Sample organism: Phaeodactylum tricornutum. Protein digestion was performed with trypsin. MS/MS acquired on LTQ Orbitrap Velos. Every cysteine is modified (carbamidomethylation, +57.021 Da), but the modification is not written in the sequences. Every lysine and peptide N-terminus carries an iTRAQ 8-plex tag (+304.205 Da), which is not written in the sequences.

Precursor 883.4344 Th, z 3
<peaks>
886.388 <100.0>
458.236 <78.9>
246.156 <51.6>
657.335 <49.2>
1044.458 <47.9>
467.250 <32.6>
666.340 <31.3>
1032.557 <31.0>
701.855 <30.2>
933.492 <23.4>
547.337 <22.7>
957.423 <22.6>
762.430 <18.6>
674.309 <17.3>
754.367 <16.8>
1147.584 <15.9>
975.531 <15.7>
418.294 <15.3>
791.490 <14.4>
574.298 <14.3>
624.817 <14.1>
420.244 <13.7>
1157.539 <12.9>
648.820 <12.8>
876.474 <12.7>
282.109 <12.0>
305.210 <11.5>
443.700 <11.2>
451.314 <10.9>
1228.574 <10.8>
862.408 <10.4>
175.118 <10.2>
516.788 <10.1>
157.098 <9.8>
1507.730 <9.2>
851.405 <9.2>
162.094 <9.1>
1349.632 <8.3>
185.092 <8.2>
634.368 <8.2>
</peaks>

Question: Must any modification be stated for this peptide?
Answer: No, nothing to report.

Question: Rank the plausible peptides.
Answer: LESQNGVDTTAALSAPDTDPDAR
Match probability: 99%
Competing matches: none in contention

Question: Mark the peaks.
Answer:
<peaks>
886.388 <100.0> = y8
458.236 <78.9> = y4
246.156 <51.6> = y2
657.335 <49.2> = unknown
1044.458 <47.9> = y10
467.250 <32.6> = unknown
666.340 <31.3> = unknown
1032.557 <31.0> = b7
701.855 <30.2> = unknown
933.492 <23.4> = b6
547.337 <22.7> = b2
957.423 <22.6> = y9
762.430 <18.6> = b4
674.309 <17.3> = y6
754.367 <16.8> = unknown
1147.584 <15.9> = b8
975.531 <15.7> = unknown
418.294 <15.3> = b1
791.490 <14.4> = unknown
574.298 <14.3> = unknown
624.817 <14.1> = unknown
420.244 <13.7> = unknown
1157.539 <12.9> = y11
648.820 <12.8> = unknown
876.474 <12.7> = b5
282.109 <12.0> = unknown
305.210 <11.5> = whole tag
443.700 <11.2> = y8^2
451.314 <10.9> = unknown
1228.574 <10.8> = y12
862.408 <10.4> = unknown
175.118 <10.2> = y1
516.788 <10.1> = unknown
157.098 <9.8> = internal-GV
1507.730 <9.2> = unknown
851.405 <9.2> = unknown
162.094 <9.1> = unknown
1349.632 <8.3> = unknown
185.092 <8.2> = unknown
634.368 <8.2> = b3
</peaks>

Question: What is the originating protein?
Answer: Reelin domain-containing protein (PTTT1_LOCUS47861, A0A8J9TEI6), residues 123 to 145.